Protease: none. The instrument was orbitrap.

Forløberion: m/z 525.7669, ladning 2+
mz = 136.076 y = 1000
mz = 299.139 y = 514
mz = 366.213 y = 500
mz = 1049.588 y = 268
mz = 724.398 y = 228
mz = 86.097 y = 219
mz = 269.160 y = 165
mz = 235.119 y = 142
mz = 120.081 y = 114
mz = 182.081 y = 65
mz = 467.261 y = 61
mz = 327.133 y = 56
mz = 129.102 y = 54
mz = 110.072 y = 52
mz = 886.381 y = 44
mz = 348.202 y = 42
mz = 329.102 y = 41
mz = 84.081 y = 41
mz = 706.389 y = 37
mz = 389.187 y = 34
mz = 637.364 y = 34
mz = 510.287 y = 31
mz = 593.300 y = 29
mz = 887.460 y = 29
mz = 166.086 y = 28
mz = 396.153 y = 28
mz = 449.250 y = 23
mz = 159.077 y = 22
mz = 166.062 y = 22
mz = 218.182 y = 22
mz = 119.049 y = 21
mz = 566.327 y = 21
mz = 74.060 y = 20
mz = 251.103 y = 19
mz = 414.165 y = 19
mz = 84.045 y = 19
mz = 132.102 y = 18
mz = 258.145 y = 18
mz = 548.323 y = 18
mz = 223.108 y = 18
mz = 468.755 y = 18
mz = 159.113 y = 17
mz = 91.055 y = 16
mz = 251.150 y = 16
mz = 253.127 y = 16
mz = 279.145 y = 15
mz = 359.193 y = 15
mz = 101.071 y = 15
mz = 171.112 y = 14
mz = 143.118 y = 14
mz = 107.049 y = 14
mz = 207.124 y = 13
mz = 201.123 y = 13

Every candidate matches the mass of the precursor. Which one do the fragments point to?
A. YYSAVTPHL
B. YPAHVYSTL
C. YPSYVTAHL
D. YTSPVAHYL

Candidate A.

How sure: 99%
Peak annotations: 132.102 is y1; 269.160 is y2; 366.213 is y3; 467.261 is y4; 566.327 is y5; 637.364 is y6; 724.398 is y7; 887.460 is y8; 327.133 is b2; 414.165 is b3; 251.150 is y2-H2O; 348.202 is y3-H2O; 449.250 is y4-H2O; 548.323 is y5-H2O; 706.389 is y7-H2O; 396.153 is b3-H2O; 299.139 is a2; 143.118 is int AV-CO; 159.077 is int SA; 171.112 is int AV; 201.123 is int VT; 207.124 is int PH-CO; 223.108 is int YS-CO; 235.119 is int PH; 251.103 is int YS; 258.145 is int SAV; 359.193 is int SAVT; 74.060 is Imm-T; 86.097 is Imm-L/I; 110.072 is Imm-H; 136.076 is Imm-Y